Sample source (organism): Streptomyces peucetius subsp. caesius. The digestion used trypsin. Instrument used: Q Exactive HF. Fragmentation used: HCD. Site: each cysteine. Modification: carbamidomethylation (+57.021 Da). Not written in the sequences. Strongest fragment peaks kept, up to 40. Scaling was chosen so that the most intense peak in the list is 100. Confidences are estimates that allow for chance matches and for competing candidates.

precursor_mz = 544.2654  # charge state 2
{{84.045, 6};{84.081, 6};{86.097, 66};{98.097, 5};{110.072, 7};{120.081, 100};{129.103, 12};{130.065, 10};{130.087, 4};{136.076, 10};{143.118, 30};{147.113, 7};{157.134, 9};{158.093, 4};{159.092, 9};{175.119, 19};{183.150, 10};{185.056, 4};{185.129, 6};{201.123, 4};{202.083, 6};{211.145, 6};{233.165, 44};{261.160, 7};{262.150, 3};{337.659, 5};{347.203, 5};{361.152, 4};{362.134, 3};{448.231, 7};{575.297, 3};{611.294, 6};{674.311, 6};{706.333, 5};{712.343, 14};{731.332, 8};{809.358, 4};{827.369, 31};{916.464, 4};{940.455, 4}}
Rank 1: FLDTYWSR [very strong, 99%]
Error: +2.6 ppm; Intensity explained: 65%; Bonds covered: 7 of 7; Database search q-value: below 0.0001; Protein's organism: Streptomyces peucetius; Order not fixed by the main ion series: none
Peak labels: 86.097 = immonium L/I | 120.081 = immonium F | 136.076 = immonium Y | 158.093 = y1-NH3 | 159.092 = immonium W | 175.119 = y1 | 233.165 = a2 | 261.160 = b2 | 262.150 = y2 | 448.231 = y3 | 611.294 = y4 | 712.343 = y5 | 809.358 = y6-H2O | 827.369 = y6 | 940.455 = y7